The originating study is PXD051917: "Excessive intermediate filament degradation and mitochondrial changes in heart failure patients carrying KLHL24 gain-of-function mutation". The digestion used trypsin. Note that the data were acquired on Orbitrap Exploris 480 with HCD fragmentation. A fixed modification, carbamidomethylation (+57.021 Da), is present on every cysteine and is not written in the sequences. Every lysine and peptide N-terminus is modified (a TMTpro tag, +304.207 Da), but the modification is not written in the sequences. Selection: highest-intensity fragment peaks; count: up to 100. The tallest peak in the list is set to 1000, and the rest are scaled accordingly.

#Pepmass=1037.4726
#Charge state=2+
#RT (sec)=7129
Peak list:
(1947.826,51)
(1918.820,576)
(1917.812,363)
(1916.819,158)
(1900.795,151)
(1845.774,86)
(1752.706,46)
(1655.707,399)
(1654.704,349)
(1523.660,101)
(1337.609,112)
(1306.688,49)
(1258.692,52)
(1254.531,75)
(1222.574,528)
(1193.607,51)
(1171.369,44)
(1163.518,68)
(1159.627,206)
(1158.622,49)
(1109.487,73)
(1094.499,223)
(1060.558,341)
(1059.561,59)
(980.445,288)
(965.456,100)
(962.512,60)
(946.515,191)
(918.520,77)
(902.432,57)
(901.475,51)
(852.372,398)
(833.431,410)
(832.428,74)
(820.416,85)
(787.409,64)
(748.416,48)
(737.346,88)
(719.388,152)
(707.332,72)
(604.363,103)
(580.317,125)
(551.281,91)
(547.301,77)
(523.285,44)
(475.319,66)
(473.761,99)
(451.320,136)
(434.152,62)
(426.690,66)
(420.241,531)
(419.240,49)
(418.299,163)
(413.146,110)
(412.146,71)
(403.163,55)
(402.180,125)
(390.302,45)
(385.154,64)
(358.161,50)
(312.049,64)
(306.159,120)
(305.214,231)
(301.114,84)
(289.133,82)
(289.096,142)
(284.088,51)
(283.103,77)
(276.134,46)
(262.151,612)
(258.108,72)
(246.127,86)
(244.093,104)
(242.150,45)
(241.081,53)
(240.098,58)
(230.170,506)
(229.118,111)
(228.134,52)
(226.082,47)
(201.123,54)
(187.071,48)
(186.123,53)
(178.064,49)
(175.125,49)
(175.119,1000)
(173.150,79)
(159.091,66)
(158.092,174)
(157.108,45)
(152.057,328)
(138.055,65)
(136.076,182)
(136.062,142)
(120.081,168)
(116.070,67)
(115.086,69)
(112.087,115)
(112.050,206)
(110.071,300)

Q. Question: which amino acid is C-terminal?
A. The residue is arginine (R).

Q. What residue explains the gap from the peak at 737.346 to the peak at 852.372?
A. It works out to 115.026, which fits aspartate (D) (residue mass 115.027).

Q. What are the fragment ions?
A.
mz,ion
175.12,y1
306.16,y2
419.24,y3
547.30,y4
707.33,y5
820.42,y6
980.45,y7
1109.49,y8
1222.57,y9
1337.61,y10
1523.66,y12
1654.70,y13
420.24,b1
551.28,b2
737.35,b4
852.37,b5
965.46,b6
1094.50,b7
1254.53,b8
1655.71,b11
157.11,y1-H2O
158.09,y1-NH3
289.13,y2-NH3
523.29,a2
358.16,int(EDL)
385.15,int(LEC-H2O)
402.18,int(LCQ)
403.16,int(LEC)
434.15,int(CLC)
112.09,imm. R-NH3
305.21,tag ion

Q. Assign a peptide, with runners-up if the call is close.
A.
- DMGEDLECLCQIMR [confident]

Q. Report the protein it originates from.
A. Eukaryotic translation initiation factor 4 gamma 2 (EIF4G2, P78344), residues 246 to 259.